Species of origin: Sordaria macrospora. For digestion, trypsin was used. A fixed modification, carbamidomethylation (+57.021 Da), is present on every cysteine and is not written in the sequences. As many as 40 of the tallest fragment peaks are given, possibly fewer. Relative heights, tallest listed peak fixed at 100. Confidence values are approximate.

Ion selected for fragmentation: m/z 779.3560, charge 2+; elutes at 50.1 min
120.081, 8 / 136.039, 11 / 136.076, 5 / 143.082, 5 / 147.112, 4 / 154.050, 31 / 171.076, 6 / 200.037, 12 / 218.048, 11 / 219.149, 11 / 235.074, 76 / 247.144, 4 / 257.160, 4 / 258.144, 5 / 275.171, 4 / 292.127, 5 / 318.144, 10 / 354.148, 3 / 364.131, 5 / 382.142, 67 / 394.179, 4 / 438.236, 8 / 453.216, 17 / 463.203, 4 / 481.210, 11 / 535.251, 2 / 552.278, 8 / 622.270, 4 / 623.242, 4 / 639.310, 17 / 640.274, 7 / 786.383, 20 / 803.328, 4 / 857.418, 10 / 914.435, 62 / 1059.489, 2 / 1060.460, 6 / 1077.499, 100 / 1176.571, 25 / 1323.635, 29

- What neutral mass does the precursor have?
  Take the m/z, subtract 1.00728, multiply what remains by 2, and you get 1556.697 Da.

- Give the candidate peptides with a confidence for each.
  SM(+15.99)FVYGAFSNYQK (confidence 99%)

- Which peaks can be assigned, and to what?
  120.081 -> imm. F | 136.076 -> imm. Y | 147.112 -> y1 | 171.076 -> b2-CH4SO | 219.149 -> int. FV-CO | 235.074 -> b2 | 247.144 -> int. FV | 257.160 -> y2-H2O | 258.144 -> y2-NH3 | 275.171 -> y2 | 292.127 -> int. YQ | 318.144 -> b3-CH4SO | 354.148 -> a3 | 364.131 -> b3-H2O | 382.142 -> b3 | 394.179 -> int. M(+15.99)FV | 438.236 -> y3 | 453.216 -> a4 | 463.203 -> b4-H2O | 481.210 -> b4 | 535.251 -> y4-NH3 | 552.278 -> y4 | 639.310 -> y5 | 786.383 -> y6 | 857.418 -> y7 | 914.435 -> y8 | 1059.489 -> y9-H2O | 1077.499 -> y9 | 1176.571 -> y10 | 1323.635 -> y11

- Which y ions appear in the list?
  y1, y2, y3, y4, y5, y6, y7, y8, y9, y10 and y11.

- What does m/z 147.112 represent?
  You are looking at y1 at m/z 147.112, which corresponds to the last residue (K), charge 1+.

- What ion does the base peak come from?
  That's y9 at m/z 1077.499, in other words the last 9 residues (YGAFSNYQK), charge 1+.

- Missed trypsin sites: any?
  No missed sites.